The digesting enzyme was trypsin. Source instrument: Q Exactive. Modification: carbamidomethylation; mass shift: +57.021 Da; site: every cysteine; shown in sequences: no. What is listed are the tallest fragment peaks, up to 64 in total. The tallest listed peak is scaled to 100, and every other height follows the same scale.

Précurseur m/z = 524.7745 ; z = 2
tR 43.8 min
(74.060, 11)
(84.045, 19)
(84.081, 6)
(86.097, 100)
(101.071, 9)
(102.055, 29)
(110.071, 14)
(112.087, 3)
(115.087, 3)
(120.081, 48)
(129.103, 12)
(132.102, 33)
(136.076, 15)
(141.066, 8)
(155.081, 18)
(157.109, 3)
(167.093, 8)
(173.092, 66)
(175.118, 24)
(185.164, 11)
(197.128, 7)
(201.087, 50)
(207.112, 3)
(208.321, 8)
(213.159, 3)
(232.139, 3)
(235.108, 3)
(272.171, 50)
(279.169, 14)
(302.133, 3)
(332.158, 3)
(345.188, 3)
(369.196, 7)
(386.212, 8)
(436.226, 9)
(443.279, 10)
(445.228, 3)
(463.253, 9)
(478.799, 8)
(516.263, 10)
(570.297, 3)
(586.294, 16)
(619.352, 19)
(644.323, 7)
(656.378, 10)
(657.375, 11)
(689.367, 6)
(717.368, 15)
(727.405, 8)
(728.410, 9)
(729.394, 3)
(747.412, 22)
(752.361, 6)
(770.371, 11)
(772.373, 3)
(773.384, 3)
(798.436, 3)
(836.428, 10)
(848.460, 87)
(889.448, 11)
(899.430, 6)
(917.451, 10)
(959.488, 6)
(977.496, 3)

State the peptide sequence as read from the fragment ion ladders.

The uncharged mass of the precursor at m/z 524.7745 (2+) is 1047.534 Da.

For the y series, read from the C-terminus and start from water plus a proton (19.018):
y1 132.102: +113.084 = L/I
y2 279.169: +147.067 = F
y4 463.253: +184.084 = a gap that may be P + S (this step gives no order)
y5 619.352: +156.099 = R
y6 747.412: +128.060 = Q
y7 848.460: +101.048 = T
y8 977.496: +129.036 = E
MH+ exceeds the last y ion by 71.05, corresponding to A

b ladder (N-terminus first), start = proton (1.007):
b2 201.087: +200.080 = a gap that may be A + E (this step gives no order)
b3 302.133: +101.046 = T
b5 586.294: +284.161 = a gap that may be Q + R (this step gives no order)
b7 770.371: +184.077 = a gap that may be P + S (this step gives no order)
b8 917.451: +147.080 = F
Last b ion to MH+ minus water: 113.08 = L/I

That gives AETQR<184.077>FL; these steps do not settle the rest. L stands for leucine or isoleucine, which have the same mass.

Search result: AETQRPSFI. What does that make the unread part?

184.077 = PS (calculated 184.085)
Whole peptide: calculated 1047.535 Da, measured 1047.534.

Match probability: 99%
Peak annotations:
- 86.097: imm. L/I
- 848.460: y7+
- 173.092: a2+
- 201.087: b2+
- 120.081: imm. F
- 132.102: y1+
- 102.055: imm. E
- 747.412: y6+
- 619.352: y5+
- 84.045: imm. E-H2O
- 586.294: b5+
- 279.169: y2+
- 74.060: imm. T
- 889.448: a8+
- 770.371: b7+
- 516.263: precursor-NH3++
- 917.451: b8+
- 463.253: y4+
- 101.071: imm. Q
- 386.212: int(TQR)
- 959.488: y8-H2O+
- 899.430: b8-H2O+
- 752.361: b7-H2O+
- 207.112: int(SF-CO)
- 112.087: imm. R-NH3
- 235.108: int(SF)
- 977.496: y8+
- 302.133: b3+
- 332.158: int(PSF)
- 729.394: y6-H2O+